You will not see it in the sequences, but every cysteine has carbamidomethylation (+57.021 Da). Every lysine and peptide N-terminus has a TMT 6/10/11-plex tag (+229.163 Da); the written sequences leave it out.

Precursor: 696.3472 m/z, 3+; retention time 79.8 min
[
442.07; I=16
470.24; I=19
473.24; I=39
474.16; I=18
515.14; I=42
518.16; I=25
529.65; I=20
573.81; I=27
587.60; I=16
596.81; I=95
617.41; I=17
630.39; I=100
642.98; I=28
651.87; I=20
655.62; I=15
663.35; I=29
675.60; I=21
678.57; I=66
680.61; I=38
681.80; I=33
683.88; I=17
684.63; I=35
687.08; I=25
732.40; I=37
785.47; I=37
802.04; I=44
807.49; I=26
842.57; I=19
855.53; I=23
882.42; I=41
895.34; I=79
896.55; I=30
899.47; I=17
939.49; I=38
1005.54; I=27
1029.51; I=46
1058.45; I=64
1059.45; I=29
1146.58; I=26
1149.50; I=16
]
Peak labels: y4 = 518.16; y5 = 617.41; y6 = 732.40; y7 = 895.34; y8 = 1058.45; y8(2+) = 529.65; b7 = 882.42; b8 = 1029.51; b8(2+) = 515.14; b9(2+) = 596.81; b10(2+) = 678.57; b12(2+) = 785.47; b14(2+) = 899.47; b6-H2O = 807.49; y8 isotope = 1059.45
Assignment: GPVIDNGFYYDVDLDR
Confidence: probable, 90%
Mods: only the fixed ones
Mass error: -0.6 ppm
Organism: Escherichia coli
Neutral mass: 2086.020 Da

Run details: The specimen is from Escherichia coli. Protein cleavage by trypsin. Run on Orbitrap Fusion, fragmented with CID. MS2 resolution: low (0.5 m/z tolerance).